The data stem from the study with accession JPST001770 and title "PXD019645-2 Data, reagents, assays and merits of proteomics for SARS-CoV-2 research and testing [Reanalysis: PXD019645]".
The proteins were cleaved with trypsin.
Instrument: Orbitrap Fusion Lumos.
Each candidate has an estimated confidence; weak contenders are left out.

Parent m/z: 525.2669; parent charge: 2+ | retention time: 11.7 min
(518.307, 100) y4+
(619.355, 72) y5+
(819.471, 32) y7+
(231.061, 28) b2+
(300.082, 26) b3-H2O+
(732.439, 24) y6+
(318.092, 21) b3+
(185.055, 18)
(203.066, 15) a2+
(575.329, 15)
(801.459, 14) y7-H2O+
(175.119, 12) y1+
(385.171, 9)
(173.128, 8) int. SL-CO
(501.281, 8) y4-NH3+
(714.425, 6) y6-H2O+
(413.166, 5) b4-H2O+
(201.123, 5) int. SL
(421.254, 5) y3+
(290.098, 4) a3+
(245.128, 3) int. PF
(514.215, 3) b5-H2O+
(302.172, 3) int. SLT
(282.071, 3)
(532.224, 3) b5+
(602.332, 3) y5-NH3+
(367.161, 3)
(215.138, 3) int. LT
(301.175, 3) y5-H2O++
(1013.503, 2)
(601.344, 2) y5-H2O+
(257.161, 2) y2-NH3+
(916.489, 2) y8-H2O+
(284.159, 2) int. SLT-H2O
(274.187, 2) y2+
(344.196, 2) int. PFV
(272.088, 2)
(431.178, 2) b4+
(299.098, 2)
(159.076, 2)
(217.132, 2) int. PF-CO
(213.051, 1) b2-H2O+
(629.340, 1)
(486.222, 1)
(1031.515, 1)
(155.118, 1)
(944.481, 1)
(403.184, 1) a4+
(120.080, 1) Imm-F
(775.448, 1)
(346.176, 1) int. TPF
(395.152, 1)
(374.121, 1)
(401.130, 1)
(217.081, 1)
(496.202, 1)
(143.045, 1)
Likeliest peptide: DDSLTPFVR
How sure: very high, 99%
Other candidates: n/a
Mods: none
Calculated mass: 1048.5189 Da
Mass error: +0.3 ppm
Share of listed intensity explained: 86%
Cleavages seen: 7 of 8
Observed mass: 1048.519 Da